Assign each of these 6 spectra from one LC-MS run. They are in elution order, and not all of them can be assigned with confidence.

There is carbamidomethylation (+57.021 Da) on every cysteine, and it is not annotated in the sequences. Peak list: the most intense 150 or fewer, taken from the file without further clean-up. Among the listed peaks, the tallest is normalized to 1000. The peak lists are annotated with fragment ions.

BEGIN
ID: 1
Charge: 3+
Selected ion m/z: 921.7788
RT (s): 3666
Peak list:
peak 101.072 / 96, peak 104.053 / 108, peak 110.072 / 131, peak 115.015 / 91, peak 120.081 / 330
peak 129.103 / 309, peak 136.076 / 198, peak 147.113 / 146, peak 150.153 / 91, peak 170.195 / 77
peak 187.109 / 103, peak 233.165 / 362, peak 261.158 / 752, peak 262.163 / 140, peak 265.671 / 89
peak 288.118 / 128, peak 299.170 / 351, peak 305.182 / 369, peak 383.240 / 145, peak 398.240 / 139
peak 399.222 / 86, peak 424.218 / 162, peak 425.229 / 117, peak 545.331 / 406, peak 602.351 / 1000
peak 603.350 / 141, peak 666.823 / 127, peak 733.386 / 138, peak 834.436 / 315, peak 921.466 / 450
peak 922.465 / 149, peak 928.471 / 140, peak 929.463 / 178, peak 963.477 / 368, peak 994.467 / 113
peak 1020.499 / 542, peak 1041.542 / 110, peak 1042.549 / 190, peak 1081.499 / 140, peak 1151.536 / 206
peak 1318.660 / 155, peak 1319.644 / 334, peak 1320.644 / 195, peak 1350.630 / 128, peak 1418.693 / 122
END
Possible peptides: unidentified

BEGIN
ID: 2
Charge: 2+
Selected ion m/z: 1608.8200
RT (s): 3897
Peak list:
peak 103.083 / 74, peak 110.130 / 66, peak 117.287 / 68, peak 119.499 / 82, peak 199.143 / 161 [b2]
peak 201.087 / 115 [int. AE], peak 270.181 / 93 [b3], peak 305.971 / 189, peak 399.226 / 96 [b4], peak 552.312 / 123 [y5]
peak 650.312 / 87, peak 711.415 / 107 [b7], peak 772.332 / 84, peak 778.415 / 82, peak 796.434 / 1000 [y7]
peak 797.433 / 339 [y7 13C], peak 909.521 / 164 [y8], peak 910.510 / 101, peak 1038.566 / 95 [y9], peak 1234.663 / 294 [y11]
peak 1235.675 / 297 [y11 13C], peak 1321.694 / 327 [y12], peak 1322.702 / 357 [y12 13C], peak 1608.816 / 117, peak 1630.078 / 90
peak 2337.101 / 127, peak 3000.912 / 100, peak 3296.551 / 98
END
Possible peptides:
- VVAELQAGTCFINNYNVSPVELPFGGYKK as its M+2 isotope (0.70)
- VVAELQAGTCFINN[Deamidated]YNVSPVELPFGGYKK as its M+1 isotope (0.05)
- VVAELQAGTCFIN[Deamidated]NYNVSPVELPFGGYKK as its M+1 isotope (0.05)
A deamidated peptide is hard to tell from a heavier isotope of the unmodified one.

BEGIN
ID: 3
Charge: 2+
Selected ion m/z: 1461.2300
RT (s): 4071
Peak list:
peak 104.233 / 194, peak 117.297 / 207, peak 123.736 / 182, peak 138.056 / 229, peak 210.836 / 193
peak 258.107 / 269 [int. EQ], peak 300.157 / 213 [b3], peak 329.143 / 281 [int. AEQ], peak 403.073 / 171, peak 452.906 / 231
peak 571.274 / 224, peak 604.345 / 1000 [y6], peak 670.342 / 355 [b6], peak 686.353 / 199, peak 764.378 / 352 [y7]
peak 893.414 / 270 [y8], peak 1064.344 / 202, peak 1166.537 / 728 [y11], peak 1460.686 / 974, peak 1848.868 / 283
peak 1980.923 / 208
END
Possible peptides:
- VAEQLEVGM[Oxidation]VGVNEGLISSVECPFGGVK as its M+1 isotope (0.55)

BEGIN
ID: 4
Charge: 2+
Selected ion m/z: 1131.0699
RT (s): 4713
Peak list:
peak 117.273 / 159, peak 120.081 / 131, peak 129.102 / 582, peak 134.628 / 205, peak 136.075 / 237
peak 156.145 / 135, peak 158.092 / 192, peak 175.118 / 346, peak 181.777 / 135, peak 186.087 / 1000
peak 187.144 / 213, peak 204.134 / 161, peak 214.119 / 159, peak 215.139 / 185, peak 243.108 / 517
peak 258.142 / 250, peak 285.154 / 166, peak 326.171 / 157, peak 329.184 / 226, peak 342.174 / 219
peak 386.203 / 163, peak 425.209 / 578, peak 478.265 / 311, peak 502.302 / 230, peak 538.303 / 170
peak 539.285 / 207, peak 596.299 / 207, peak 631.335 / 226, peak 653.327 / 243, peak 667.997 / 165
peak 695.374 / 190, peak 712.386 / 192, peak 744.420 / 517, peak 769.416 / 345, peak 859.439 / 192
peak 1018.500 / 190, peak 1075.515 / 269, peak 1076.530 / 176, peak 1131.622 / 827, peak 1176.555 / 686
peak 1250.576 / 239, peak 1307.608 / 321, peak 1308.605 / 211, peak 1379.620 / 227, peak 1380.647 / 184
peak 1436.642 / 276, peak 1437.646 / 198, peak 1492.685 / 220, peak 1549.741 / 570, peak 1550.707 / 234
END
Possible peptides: none found

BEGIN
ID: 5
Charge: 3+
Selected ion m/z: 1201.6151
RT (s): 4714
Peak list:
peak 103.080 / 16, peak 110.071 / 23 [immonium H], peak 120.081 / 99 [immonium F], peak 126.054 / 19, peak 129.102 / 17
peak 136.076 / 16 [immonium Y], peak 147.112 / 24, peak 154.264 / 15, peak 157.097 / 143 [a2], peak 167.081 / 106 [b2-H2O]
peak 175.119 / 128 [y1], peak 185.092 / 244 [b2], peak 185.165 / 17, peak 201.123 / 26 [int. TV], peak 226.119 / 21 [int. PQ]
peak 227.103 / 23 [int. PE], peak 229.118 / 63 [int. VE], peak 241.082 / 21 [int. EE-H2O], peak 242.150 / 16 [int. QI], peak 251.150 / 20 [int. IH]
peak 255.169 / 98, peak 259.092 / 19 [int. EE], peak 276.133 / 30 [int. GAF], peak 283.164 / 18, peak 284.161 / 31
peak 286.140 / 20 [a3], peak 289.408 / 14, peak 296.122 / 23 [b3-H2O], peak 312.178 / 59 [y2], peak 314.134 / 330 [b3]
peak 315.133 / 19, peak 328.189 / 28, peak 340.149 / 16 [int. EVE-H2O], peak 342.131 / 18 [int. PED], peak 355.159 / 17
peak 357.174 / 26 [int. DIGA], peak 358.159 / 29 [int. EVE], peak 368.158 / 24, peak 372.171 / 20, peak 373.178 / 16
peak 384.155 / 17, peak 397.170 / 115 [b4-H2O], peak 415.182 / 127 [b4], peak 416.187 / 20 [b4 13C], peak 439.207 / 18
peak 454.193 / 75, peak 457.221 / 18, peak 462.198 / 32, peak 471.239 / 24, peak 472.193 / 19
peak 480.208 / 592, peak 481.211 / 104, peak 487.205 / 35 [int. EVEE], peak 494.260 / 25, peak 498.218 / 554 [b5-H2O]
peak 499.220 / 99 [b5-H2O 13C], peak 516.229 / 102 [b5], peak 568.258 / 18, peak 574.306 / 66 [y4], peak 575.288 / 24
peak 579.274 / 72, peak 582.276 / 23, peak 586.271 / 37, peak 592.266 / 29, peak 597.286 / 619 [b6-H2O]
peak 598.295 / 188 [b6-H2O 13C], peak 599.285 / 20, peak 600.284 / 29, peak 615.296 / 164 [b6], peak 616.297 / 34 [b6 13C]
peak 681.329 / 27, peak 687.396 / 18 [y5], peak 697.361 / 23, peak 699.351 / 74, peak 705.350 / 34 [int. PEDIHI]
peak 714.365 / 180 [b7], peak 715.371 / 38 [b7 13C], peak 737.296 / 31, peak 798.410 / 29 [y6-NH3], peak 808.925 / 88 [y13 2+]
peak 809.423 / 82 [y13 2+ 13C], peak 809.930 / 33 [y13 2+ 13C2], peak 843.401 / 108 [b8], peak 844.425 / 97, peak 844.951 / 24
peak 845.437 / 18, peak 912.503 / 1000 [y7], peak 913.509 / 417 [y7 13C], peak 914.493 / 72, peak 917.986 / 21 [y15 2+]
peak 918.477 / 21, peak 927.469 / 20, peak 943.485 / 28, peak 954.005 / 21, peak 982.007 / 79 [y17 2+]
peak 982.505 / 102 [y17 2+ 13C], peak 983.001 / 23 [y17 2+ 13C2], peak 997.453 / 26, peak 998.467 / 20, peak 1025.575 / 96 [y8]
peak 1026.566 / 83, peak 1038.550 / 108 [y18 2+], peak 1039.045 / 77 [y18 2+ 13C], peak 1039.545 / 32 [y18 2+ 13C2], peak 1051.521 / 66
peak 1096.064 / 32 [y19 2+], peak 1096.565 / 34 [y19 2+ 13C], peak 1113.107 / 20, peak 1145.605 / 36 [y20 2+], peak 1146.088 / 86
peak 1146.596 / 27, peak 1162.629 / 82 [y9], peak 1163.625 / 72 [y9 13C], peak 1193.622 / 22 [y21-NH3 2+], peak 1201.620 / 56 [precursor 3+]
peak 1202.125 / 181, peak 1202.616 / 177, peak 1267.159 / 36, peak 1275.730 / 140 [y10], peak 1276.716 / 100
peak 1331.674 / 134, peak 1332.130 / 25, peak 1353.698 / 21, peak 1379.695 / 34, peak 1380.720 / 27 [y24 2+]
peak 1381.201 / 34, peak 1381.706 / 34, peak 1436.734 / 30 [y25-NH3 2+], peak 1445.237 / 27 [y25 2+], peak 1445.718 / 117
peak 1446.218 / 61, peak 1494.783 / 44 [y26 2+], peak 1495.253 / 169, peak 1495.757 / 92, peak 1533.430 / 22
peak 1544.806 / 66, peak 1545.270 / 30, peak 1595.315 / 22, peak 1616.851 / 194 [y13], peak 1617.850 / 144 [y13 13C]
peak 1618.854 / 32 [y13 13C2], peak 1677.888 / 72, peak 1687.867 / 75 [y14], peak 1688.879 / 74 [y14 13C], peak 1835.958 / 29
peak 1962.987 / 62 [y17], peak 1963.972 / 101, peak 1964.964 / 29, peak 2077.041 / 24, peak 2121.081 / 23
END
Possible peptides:
- [Acetyl]-AAETTVVEVEEIVDIGAFAPEDIHIPQIYVHR (0.90)
Mods: acetylation on the N-terminus; Backbone bonds with an ion: 22 of 31; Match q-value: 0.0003; Residues the ladder does not order: A1-A2, V9-I12, G16-A17, P20-D22, P26-Q27, Y29-V30

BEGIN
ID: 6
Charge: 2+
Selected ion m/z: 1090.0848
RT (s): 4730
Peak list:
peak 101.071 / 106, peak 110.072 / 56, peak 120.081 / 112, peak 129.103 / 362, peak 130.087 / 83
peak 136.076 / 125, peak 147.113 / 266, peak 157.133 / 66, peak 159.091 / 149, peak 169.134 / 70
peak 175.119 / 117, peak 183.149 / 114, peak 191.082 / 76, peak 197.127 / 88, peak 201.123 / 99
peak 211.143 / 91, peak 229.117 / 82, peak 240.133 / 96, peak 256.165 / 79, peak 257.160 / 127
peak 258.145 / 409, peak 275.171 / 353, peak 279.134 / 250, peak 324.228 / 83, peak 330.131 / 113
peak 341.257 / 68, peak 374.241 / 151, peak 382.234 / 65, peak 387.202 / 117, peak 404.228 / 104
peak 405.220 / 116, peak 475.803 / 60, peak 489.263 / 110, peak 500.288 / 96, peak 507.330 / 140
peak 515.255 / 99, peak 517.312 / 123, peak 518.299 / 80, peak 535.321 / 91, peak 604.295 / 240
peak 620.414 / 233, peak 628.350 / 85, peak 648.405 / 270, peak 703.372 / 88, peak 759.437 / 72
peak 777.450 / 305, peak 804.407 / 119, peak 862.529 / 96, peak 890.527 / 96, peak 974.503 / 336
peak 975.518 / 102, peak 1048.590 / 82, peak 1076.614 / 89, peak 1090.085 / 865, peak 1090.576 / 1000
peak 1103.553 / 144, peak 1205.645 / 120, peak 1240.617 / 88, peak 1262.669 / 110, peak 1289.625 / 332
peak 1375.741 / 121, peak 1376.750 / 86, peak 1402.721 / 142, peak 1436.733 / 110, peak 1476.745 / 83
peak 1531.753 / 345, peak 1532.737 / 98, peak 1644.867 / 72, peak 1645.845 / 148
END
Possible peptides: no reliable match

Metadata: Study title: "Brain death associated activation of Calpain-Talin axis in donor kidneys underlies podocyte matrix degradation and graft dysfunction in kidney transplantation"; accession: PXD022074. The biological material was derived from Homo sapiens. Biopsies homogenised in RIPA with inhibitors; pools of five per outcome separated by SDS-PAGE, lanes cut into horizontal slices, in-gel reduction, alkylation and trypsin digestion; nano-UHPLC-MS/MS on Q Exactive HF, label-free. Protease for the digest: trypsin. For these measurements the instrument was Q Exactive HF.